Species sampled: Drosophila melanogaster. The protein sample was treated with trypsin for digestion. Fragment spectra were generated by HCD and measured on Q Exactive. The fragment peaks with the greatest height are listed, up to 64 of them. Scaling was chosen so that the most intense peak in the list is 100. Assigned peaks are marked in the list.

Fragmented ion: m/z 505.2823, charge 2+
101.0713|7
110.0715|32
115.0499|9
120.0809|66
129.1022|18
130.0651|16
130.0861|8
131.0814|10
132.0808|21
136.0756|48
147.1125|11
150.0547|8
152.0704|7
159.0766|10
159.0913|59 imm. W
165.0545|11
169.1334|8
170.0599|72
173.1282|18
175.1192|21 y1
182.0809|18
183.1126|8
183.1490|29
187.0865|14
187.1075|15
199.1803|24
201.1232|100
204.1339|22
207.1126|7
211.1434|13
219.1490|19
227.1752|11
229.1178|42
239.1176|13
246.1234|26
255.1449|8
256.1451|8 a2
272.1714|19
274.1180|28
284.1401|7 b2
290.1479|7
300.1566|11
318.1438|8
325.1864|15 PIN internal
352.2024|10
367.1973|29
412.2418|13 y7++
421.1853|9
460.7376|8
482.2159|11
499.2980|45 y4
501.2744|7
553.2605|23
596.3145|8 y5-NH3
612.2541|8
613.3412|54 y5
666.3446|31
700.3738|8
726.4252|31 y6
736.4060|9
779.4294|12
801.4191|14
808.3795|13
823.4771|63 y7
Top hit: WPINPLNR (confidence 99%)
Modified residues: none
Cleavages seen: 5 of 7